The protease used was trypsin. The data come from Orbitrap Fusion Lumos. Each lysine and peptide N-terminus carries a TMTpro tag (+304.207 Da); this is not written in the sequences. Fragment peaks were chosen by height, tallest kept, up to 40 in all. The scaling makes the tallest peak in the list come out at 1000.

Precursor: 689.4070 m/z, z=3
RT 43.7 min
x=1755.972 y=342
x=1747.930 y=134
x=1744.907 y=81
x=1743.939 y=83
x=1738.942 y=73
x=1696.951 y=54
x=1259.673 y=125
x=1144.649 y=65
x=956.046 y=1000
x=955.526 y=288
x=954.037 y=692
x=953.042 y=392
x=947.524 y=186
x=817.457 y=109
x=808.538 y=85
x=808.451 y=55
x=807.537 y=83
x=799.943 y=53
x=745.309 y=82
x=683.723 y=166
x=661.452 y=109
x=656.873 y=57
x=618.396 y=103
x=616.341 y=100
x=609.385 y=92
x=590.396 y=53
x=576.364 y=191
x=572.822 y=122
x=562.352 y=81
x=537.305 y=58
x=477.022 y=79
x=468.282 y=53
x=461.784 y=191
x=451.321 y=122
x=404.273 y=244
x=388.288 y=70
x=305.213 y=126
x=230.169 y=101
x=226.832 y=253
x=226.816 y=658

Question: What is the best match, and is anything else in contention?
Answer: YEKDDSIRK
Conf.: high

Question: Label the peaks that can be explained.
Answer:
451.321  y1 +K
807.537  y4 +SIR
404.273  y4++
461.784  y5++ +D
468.282  b1 +Y
1144.649  b4 +EKD
572.822  b4++
1259.673  b5 +D
808.451  b8++ +SIR
590.396  y2-NH3
799.943  b8-NH3++
683.723  prec-NH3+++
305.213  intact tag
808.538  y4 M+1